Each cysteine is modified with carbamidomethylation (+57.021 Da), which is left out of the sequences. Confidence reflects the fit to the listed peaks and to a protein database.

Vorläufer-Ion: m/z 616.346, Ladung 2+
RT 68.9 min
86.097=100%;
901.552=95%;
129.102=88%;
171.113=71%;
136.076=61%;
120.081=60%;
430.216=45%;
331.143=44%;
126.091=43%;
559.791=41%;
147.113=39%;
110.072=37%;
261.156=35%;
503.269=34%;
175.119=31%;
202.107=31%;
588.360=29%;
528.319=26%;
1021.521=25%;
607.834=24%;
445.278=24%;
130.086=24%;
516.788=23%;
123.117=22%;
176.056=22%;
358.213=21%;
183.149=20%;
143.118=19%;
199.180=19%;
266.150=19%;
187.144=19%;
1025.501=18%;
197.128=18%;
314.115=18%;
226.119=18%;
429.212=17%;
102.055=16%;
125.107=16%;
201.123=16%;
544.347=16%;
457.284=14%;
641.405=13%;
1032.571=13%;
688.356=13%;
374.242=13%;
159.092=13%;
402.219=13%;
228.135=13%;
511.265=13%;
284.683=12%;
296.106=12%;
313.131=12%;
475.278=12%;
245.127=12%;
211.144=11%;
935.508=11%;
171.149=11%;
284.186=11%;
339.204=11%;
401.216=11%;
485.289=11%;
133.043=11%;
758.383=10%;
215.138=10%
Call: [+42.0106]-KCPFIVALNK - probable, 85%
Matched intensity: 48%
Bonds covered: 7 of 9
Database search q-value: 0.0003
From protein: Eukaryotic translation initiation factor 5B (Eif5b, Q05D44)
Protein's organism: Mus musculus
Residues whose order the peaks leave open: P3-I5
Peaks accounted for:
86.097 imm L/I
120.081 imm F
129.102 y1-H2O+
130.086 y1-NH3+
133.043 imm C(cam)
143.118 a1+
147.113 y1+
171.113 b1+
261.156 y2+
313.131 b2-H2O+
314.115 b2-NH3+
331.143 b2+
358.213 internal-PFI
374.242 y3+
445.278 y4+
457.284 internal-PFIV
528.319 internal-PFIVA
544.347 y5+
607.834 prec-NH3++
641.405 internal-PFIVAL
688.356 b5+
901.552 y8+

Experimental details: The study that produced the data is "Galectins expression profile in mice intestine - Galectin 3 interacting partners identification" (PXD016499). Species sampled: Mus musculus. Sample details: strain: C57BL/6; material: jejunum enterocytes. For digestion, trypsin was used. These are HCD spectra.